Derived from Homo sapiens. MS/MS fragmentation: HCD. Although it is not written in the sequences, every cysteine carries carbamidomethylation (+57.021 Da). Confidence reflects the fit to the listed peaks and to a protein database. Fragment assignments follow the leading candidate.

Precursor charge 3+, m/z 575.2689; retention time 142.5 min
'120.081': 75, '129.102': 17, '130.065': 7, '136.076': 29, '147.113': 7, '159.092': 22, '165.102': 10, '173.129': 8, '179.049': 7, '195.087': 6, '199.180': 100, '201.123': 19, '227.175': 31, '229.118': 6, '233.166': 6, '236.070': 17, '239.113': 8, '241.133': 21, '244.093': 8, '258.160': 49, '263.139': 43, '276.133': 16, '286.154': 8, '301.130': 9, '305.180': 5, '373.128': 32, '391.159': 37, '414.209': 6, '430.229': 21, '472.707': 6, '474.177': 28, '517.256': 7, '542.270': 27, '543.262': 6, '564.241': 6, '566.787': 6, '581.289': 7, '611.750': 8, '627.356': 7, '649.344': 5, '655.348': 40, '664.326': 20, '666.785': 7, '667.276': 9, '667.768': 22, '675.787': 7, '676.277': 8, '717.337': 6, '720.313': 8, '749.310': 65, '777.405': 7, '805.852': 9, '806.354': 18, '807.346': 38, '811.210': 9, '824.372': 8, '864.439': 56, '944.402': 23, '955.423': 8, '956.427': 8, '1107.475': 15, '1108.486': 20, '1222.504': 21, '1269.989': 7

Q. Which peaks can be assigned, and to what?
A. y1 (179.049) | y2 (236.070) | y3 (373.128) | y4 (474.177) | y6 (720.313) | y7 (807.346) | y8 (944.402) | y8^2 (472.707) | y9 (1107.475) | y10 (1222.504) | y10^2 (611.750) | y11^2 (675.787) | y12^2 (749.310) | y13^2 (805.852) | b2 (227.175) | a2 (199.180) | internal VT-CO (173.129) | internal HG (195.087) | internal VT (201.123) | internal TH (239.113) | internal QD (244.093) | internal FQ (276.133) | internal YH (301.130) | internal FQD (391.159) | imm(F) (120.081) | imm(Y) (136.076) | y9+i (1108.486)

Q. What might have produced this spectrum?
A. ILFQDYHSFVTHGC
Reliability: high, 99%
Alternative assignments: none

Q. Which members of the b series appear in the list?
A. b2.

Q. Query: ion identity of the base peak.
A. Ion a2 is the peak at m/z 199.180: the first 2 residues (IL), charge 1+, minus CO.